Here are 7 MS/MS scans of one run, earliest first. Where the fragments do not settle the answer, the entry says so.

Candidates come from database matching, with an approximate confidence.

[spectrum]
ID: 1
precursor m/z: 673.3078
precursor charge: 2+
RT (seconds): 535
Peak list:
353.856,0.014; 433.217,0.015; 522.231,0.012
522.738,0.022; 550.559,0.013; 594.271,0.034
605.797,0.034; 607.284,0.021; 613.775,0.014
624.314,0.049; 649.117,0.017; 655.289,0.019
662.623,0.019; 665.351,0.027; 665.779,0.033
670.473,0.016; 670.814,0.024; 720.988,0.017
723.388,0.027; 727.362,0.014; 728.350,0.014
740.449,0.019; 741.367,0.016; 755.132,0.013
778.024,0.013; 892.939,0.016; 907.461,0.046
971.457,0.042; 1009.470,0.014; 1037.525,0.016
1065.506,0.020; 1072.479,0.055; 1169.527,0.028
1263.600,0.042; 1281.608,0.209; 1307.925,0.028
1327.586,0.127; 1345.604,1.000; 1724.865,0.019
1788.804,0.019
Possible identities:
1. ASSETM(+15.99)VRGHGPT 90%
Ions assigned: 624.314 [y6], 723.388 [y7], 971.457 [y9], 594.271 [y11²⁺], 1072.479 [b10], 613.775 [b12²⁺], 607.284 [y6-NH3], 907.461 [y9-CH4SO], 1169.527 [y11-H2O], 1065.506 [b11-CH4SO], 1345.604 [p]

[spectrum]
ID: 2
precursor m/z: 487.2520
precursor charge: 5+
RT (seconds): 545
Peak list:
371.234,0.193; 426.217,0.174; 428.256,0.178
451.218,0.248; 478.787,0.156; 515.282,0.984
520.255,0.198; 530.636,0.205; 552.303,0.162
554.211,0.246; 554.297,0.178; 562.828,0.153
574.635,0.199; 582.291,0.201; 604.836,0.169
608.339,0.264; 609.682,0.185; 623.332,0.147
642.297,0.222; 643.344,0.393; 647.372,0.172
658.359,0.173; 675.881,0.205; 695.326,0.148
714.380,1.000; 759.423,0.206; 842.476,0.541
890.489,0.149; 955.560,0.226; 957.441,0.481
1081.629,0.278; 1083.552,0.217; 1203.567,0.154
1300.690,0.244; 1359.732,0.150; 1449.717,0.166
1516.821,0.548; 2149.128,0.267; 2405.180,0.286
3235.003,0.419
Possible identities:
1. HVSDDM(+15.99)KTHKNPALKAQSGPVR 90%
Ions assigned: 371.234 [y3], 428.256 [y4], 515.282 [y5], 643.344 [y6], 714.380 [y7], 842.476 [y8], 955.560 [y9], 554.211 [b5]

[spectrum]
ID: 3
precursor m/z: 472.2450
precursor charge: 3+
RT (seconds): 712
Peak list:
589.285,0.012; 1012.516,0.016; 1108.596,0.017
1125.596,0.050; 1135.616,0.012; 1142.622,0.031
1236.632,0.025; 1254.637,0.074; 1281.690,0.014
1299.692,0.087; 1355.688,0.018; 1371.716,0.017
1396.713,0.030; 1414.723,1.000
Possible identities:
1. (+42.01)-TELRQRAVRED 80%
2. anything else 20%
Ions assigned: 589.285 [y5], 1142.622 [y9], 1281.690 [b10], 1012.516 [y8-NH3], 1125.596 [y9-NH3], 1254.637 [y10-NH3], 1135.616 [b9-NH3], 1414.723 [p]

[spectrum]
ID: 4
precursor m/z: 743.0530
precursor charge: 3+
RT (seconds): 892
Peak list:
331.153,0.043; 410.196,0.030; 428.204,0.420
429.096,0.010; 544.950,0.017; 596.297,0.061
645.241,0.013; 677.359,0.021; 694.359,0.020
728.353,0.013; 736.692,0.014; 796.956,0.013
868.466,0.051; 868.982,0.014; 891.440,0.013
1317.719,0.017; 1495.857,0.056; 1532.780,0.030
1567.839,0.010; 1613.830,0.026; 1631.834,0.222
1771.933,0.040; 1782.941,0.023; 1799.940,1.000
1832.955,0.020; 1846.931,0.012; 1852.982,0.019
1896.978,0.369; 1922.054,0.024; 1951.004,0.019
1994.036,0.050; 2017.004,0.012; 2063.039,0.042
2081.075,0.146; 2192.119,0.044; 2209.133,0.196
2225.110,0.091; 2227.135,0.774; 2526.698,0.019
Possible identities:
1. (+42.01)-M(+15.99)DPKDRKKIQFSVPAPPSQ 90%
Ions assigned: 331.153 [y3], 428.204 [y4], 596.297 [y6], 645.241 [b5], 1532.780 [b12], 1631.834 [b13], 1799.940 [b15], 1896.978 [b16], 1994.036 [b17], 2081.075 [b18], 410.196 [y4-H2O], 677.359 [y7-H2O], 1567.839 [b13-CH4SO], 1613.830 [b13-H2O], 1782.941 [b15-NH3], 891.440 [b15-H2O²⁺], 2063.039 [b18-H2O], 1771.933 [a15], 2227.135 [p]

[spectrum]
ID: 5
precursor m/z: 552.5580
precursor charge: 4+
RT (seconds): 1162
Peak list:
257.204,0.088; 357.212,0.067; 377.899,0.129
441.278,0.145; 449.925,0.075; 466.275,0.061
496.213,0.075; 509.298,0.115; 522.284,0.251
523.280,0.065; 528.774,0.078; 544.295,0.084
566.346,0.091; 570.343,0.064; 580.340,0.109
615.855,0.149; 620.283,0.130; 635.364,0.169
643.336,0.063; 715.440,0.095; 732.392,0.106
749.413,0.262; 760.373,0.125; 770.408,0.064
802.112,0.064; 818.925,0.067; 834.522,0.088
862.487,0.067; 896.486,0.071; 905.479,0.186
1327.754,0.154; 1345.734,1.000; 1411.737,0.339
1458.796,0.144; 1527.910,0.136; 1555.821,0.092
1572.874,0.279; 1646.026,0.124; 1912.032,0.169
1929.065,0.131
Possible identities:
1. SPKKPPAKDPLADLNIKDFL 99%
Ions assigned: 522.284 [y4], 749.413 [y6], 862.487 [y7], 441.278 [b4], 635.364 [b6], 834.522 [b8], 580.340 [b11²⁺], 615.855 [b12²⁺], 1345.734 [b13], 1458.796 [b14], 1572.874 [b15], 1929.065 [b18], 732.392 [y6-NH3], 466.275 [b9-H2O²⁺], 1327.754 [b13-H2O], 1555.821 [b15-NH3], 1912.032 [b18-NH3], 357.212 [int(IKD)], 523.280 [y4 iso1]

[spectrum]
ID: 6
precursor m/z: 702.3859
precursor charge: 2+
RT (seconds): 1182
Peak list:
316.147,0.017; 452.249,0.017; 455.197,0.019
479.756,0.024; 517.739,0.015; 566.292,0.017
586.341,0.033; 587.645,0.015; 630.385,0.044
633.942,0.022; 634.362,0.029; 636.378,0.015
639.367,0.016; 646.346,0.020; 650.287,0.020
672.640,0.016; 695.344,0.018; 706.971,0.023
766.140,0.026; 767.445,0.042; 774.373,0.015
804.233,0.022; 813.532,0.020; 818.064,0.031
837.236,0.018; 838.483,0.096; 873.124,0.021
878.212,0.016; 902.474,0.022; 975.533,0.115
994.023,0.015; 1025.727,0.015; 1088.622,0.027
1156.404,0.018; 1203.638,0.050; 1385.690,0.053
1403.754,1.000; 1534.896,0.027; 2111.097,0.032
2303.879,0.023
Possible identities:
1. LSDLHAHKLRVD 99%
Ions assigned: 630.385 [y5], 767.445 [y6], 838.483 [y7], 975.533 [y8], 1088.622 [y9], 1203.638 [y10], 316.147 [b3], 566.292 [b5], 774.373 [b7], 902.474 [b8], 586.341 [b10²⁺], 479.756 [y8-NH3²⁺], 1403.754 [p]

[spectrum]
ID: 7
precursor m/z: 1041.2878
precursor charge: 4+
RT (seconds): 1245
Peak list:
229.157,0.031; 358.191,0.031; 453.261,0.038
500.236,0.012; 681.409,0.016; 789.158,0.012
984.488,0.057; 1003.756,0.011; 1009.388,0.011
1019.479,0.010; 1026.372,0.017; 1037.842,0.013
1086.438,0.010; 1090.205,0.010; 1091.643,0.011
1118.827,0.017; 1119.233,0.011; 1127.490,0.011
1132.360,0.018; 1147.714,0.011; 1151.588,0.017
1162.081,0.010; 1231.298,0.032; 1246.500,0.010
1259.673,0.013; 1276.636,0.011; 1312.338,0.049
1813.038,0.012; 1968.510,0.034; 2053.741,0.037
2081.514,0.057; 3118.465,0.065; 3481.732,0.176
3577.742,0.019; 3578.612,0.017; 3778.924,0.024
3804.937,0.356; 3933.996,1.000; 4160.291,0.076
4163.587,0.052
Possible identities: unknown

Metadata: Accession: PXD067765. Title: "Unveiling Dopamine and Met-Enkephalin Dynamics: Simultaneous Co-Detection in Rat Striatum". The sample was prepared from Rattus norvegicus. Sample details: material: striatal slice releasate; extract: C18 microbead capture. No protease was added before measurement. Instrument for these spectra: timsTOF Pro 2.